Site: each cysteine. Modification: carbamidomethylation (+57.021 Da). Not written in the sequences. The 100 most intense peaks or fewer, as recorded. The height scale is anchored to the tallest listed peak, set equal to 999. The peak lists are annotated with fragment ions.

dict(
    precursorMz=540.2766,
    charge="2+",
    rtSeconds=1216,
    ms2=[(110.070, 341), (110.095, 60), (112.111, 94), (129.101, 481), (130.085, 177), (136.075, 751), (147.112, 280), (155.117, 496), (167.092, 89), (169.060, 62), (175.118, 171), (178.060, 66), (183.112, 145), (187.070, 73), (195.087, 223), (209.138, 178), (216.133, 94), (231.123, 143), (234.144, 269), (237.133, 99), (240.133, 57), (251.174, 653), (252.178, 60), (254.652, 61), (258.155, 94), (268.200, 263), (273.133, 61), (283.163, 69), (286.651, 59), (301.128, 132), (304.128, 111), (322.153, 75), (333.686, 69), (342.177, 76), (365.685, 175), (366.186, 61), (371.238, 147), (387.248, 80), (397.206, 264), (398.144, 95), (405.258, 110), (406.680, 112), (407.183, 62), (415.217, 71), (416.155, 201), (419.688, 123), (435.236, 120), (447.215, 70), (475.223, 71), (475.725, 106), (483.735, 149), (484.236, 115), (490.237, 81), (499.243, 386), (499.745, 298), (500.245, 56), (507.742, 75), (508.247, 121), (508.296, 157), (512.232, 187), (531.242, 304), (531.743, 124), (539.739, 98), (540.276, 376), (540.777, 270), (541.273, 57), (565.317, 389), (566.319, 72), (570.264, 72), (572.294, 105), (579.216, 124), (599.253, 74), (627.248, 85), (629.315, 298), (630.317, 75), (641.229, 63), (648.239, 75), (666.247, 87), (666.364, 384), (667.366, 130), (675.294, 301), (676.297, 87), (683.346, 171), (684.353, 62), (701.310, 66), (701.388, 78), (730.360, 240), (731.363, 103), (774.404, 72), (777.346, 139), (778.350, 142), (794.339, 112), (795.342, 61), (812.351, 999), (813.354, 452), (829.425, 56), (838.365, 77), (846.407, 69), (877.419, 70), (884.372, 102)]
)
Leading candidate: no reliable match
Precursor neutral mass: 1078.539 Da

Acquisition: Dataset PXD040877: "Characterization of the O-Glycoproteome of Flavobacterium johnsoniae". The sample was taken from Flavobacterium johnsoniae UW101. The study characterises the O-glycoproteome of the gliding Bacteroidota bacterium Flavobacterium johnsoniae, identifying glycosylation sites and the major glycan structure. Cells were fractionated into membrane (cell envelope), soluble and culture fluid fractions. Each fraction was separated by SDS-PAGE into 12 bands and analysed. Sample details: strain: UW101; material: soluble fraction; extract: SDS-PAGE gel bands, trypsin digest. Cleavage enzyme: trypsin. Spectrometer: Orbitrap Fusion Lumos.